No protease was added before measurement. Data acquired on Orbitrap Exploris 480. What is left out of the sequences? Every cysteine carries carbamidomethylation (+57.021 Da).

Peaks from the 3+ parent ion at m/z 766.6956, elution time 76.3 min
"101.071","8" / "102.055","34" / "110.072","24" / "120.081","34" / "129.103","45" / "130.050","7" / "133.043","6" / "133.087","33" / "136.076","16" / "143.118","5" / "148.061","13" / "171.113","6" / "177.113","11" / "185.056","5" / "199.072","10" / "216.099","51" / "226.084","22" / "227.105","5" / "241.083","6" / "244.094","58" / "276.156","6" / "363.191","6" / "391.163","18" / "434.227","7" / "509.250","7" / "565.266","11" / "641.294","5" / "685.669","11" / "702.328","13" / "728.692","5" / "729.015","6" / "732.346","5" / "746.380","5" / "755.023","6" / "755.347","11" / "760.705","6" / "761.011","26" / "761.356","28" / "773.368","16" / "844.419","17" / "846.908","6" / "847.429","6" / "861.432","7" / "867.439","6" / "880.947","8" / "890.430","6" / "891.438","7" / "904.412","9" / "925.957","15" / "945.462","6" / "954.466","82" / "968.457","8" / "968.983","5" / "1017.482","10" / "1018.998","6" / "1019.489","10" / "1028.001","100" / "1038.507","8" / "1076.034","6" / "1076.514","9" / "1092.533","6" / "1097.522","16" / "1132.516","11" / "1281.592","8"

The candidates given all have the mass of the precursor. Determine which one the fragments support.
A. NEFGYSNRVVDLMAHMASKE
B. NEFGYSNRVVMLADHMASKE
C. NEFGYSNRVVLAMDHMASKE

Option A, NEFGYSNRVVDLMAHMASKE.

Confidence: 99%
Identified fragments: y18 2+ 1028.001; y17 2+ 954.466; b2 244.094; a2 216.099; immonium E 102.055; immonium F 120.081; precursor-NH3 3+ 761.011; immonium H 110.072; b2-H2O 226.084; b3 391.163; y15 2+ 844.419; y7 773.368; immonium Y 136.076; y16 2+ 925.957; y6 702.328; y1 148.061; y18 3+ 685.669; y10 1132.516; y5 565.266; y7-H2O 755.347; y9 1017.482; y18-NH3 2+ 1019.489; y8 904.412; b17 2+ 968.457; b11 1281.592; y9 2+ 509.250; y4 434.227; y1-H2O 130.050; precursor-H2O 3+ 760.705; y18-H2O 2+ 1018.998; y17-H2O 2+ 945.462; y19 2+ 1092.533; y3 363.191; y2 276.156; b11 2+ 641.294